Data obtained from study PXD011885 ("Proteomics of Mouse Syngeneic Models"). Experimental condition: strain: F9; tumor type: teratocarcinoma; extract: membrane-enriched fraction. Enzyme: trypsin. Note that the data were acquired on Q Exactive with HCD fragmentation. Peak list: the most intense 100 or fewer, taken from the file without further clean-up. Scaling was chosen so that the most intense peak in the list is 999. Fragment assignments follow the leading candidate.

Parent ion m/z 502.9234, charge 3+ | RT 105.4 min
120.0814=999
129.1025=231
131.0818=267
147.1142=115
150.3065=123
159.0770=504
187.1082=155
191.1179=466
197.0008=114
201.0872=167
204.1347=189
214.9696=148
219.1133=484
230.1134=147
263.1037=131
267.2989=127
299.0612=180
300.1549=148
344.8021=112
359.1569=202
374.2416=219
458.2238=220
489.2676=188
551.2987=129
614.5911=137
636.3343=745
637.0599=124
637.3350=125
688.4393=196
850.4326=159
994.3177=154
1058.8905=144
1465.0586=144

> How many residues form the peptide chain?
15 residues long.

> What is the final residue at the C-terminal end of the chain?
Lysine (K).

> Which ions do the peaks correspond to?
120.0814 is immonium F, 636.3343 is y6, 159.0770 is b2, 131.0818 is a2, 129.1025 is y1-H2O, 458.2238 is b5, 374.2416 is y4, 359.1569 is b4, 204.1347 is y2, 489.2676 is y5, 201.0872 is internal AE, 850.4326 is y8, 187.1082 is y2-NH3, 300.1549 is internal AEV, 230.1134 is b3, 263.1037 is internal FD, 637.3350 is y6 13C, 147.1142 is y1

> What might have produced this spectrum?
SAAEVAQDVFDAVGK [99%]

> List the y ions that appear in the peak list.
y1, y2, y4, y5, y6 and y8.